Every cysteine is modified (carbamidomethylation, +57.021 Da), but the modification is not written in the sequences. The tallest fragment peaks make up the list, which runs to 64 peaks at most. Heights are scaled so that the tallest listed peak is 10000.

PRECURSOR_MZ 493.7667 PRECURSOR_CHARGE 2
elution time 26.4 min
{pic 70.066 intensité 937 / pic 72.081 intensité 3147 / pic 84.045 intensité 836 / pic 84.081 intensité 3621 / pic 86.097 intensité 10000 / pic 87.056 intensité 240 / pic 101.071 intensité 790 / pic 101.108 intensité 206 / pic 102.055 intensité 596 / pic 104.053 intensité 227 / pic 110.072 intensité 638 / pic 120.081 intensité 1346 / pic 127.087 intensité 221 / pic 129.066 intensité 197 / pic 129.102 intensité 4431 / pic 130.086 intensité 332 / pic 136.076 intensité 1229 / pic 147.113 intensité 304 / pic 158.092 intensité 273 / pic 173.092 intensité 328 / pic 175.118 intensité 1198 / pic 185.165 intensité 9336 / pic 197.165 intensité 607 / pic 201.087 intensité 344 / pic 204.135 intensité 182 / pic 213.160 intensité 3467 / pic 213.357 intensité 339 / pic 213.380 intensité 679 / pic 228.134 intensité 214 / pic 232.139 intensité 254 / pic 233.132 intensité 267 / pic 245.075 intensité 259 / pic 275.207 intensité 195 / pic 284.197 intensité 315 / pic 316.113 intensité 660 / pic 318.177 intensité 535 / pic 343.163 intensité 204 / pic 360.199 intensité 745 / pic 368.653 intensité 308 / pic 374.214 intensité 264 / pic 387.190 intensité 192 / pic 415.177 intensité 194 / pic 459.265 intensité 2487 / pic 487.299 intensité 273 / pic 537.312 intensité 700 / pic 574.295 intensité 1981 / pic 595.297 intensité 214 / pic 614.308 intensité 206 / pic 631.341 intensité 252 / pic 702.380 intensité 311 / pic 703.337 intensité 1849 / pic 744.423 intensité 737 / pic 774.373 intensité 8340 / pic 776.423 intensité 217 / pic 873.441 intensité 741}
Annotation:
- 175.118: y1+
- 232.139: y2+
- 360.199: y3+
- 459.265: y4+
- 574.295: y5+
- 703.337: y6+
- 774.373: y7+
- 873.441: y8+
- 213.160: b2+
- 284.197: b3+
- 158.092: y1-NH3+
- 343.163: y6-H2O++
- 185.165: a2+
- 173.092: int. AE-CO
- 201.087: int. AE
- 228.134: int. VQ
- 245.075: int. ED
- 316.113: int. AED
- 72.081: imm V
- 84.045: imm E-H2O
- 86.097: imm L/I
- 101.071: imm Q
- 102.055: imm E
Best candidate: LVAEDVQGR [secure, 99%]
Mass error: -0.4 ppm
Bonds covered: 8 of 8
Protein: Small ribosomal subunit protein eS1 (DPMN_115966, A0A9D4KNV9)
Location: 86-94

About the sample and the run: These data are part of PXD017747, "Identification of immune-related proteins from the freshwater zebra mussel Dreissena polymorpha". Sample origin: Dreissena polymorpha. The digesting enzyme was trypsin. The spectra were recorded on Q Exactive HF.